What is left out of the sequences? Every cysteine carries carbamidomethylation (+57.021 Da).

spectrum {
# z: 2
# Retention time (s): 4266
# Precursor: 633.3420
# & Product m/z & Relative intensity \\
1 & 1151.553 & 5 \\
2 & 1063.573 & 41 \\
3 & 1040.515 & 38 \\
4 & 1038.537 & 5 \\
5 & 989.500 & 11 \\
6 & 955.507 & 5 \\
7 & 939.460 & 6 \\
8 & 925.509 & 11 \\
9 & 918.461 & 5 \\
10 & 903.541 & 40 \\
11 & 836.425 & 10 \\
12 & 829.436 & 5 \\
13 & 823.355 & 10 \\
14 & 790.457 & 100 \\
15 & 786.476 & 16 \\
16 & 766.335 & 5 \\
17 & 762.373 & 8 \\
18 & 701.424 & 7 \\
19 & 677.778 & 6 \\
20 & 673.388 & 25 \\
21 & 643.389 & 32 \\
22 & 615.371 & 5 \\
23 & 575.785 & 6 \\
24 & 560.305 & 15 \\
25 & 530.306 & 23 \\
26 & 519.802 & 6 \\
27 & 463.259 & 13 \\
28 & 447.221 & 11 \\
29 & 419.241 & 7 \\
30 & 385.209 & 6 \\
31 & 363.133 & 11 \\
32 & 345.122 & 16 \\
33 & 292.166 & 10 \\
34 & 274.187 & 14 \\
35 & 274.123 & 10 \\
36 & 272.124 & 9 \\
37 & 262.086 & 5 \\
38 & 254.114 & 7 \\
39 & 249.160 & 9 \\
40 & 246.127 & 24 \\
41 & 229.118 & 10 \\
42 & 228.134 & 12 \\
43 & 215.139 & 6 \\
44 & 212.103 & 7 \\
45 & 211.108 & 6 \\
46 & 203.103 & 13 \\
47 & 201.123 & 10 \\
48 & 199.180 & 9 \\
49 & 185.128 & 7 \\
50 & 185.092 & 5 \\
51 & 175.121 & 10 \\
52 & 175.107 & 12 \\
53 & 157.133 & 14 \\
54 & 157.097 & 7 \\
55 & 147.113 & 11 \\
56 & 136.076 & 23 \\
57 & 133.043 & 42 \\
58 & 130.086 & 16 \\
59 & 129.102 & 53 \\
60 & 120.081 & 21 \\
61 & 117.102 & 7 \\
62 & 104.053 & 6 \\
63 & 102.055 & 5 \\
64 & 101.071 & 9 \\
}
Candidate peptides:
* TTCIFINQLR - 0.90
PTMs: only the fixed ones
Molecular formula: C55H92N16O16S
Precursor error: +7.6 ppm
Matched intensity: 41%
Bond coverage: 6 of 9
Precursor neutral mass: 1264.669 Da
Order not shown by the fragments: N7-L9
Assignments:
101.071  Q immonium
120.081  F immonium
133.043  C(cam) immonium
175.107  a2
175.121  y1
185.092  b2-H2O
203.103  b2
345.122  b3-H2O
363.133  b3
530.306  y4
643.389  y5
790.457  y6
903.541  y7
1063.573  y8

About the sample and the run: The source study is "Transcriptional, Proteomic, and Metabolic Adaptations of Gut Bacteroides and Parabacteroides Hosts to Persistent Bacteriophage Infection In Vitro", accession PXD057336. The proteins underwent trypsin digestion. Fragmentation by HCD; spectra measured on Orbitrap Exploris 480.